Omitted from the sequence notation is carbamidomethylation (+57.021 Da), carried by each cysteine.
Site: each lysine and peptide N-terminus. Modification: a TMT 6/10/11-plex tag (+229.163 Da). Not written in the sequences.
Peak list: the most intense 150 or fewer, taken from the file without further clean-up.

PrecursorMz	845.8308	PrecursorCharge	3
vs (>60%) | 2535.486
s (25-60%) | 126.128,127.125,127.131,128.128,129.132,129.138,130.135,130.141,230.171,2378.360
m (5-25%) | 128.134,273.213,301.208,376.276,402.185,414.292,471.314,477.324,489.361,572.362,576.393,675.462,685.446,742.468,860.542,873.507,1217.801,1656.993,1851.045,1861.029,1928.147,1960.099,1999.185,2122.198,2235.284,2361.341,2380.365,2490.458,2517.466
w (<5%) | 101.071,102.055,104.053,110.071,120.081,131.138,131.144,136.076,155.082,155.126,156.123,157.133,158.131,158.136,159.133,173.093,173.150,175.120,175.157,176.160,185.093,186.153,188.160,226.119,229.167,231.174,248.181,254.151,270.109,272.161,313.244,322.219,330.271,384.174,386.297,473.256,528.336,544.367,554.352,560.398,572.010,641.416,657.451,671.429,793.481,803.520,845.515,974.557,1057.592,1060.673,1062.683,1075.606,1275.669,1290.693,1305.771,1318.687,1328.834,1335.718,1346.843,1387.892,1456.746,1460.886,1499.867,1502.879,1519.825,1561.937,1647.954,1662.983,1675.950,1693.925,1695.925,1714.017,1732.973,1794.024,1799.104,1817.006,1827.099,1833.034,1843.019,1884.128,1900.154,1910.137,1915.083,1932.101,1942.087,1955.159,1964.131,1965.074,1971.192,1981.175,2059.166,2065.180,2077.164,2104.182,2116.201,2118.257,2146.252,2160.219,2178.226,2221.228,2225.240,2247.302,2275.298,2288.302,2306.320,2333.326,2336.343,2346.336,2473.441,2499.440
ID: ALGTLGMTTNEKGQVVTK (very high)
PTMs: only the fixed ones; Chemical formula: C102[13C]12H198N25[15N]3O33S; Theoretical neutral mass: 2534.4710 Da; Precursor error: -0.2 ppm; Explained intensity: 78%; Bond coverage: 17 of 17; Protein: E3 ubiquitin-protein ligase UBR4 (UBR4, Q5T4S7); Protein positions: 4803-4820; Species: Homo sapiens
Fragment matches: imm. Q at 101.071; imm. E at 102.055; imm. M at 104.053; reporter at 126.128; reporter at 127.125; reporter at 127.131; reporter at 128.128; reporter at 128.134; reporter at 129.132; reporter at 129.138; reporter at 130.135; reporter at 130.141; reporter at 131.138; reporter at 131.144; intact tag at 230.171; intact tag M+1 at 231.174; int. LGT-H2O at 254.151; int. LGT at 272.161; a1+ at 273.213; b1+ at 301.208; y1+ at 376.276; a2+ at 386.297; b2+ at 414.292; b3+ at 471.314; y2+ at 477.324; a4+ at 544.367; b4-H2O+ at 554.352; b4+ at 572.362; y3+ at 576.393; y4-H2O+ at 657.451; y4+ at 675.462; b5+ at 685.446; b6+ at 742.468; y5+ at 803.520; a7+ at 845.515; y6+ at 860.542; b7+ at 873.507; b8+ at 974.557; b9-H2O+ at 1057.592; b9+ at 1075.606; y7+ at 1217.801; a11+ at 1290.693; b11+ at 1318.687; y8-H2O+ at 1328.834; y8+ at 1346.843; y9+ at 1460.886; y10+ at 1561.937; a12+ at 1647.954; y11+ at 1662.983; b12+ at 1675.950; b13+ at 1732.973; y12+ at 1794.024; y13-H2O+ at 1833.034; b14-H2O+ at 1843.019; y13+ at 1851.045; b14+ at 1861.029; a15+ at 1932.101; b15-H2O+ at 1942.087; b15+ at 1960.099; y14+ at 1964.131; b16+ at 2059.166; y15+ at 2065.180; y16-H2O+ at 2104.182; y16+ at 2122.198; b17+ at 2160.219; y17+ at 2235.284; p+ at 2535.486

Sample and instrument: The biological source of the sample is Homo sapiens. The sample: strain: iPSC line with NKX2-1 GFP and SFTPC tdTomato reporters; material: iPSC-derived alveolar epithelial type 2 cells; genotype: doxycycline-inducible KRAS G12D in AAVS1; extract: whole proteome; tmt mix: doxycycline vs vehicle. Enzyme: trypsin. Acquisition instrument: Q Exactive HF-X. These are deconvoluted peaks, so an ion of higher charge, the precursor included, can appear at its 1+ m/z.